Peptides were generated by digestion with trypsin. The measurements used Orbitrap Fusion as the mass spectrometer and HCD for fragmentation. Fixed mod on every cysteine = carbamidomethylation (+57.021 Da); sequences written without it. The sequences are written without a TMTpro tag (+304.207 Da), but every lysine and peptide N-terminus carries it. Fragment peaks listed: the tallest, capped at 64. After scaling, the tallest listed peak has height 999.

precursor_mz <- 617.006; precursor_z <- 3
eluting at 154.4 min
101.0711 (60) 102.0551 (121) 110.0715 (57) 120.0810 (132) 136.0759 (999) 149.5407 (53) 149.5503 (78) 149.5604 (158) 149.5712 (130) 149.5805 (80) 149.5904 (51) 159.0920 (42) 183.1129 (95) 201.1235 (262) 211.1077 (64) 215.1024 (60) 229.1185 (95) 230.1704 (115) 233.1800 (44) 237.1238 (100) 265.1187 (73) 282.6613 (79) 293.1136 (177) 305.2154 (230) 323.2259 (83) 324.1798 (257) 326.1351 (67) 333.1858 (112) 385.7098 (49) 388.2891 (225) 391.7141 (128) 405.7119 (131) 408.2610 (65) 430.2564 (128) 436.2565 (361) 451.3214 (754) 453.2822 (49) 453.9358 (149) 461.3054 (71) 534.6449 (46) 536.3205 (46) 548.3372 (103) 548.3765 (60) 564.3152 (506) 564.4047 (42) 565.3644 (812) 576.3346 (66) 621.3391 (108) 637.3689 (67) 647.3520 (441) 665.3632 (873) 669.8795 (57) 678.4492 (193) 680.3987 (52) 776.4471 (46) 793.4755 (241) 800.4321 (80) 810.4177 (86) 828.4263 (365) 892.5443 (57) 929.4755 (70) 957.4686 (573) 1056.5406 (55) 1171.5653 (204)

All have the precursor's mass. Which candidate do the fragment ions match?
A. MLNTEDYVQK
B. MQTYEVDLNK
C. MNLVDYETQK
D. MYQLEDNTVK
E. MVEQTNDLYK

Choice B, MQTYEVDLNK.

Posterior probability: 99%
Annotated peaks: 101.0711: Imm-Q | 102.0551: Imm-E | 136.0759: Imm-Y | 201.1235: int(EV-CO) | 211.1077: int(EV-H2O) | 215.1024: int(VD) | 229.1185: int(EV) | 237.1238: int(TY-CO) | 265.1187: int(TY) | 293.1136: int(YE) | 305.2154: intact tag | 408.2610: a1 | 436.2565: b1 | 451.3214: y1 | 536.3205: a2 | 548.3372: y2-NH3 | 564.3152: b2 | 565.3644: y2 | 637.3689: a3 | 647.3520: b3-H2O | 665.3632: b3 | 678.4492: y3 | 776.4471: y4-NH3 | 793.4755: y4 | 800.4321: a4 | 810.4177: b4-H2O | 828.4263: b4 | 892.5443: y5 | 929.4755: a5 | 957.4686: b5 | 1056.5406: b6 | 1171.5653: b7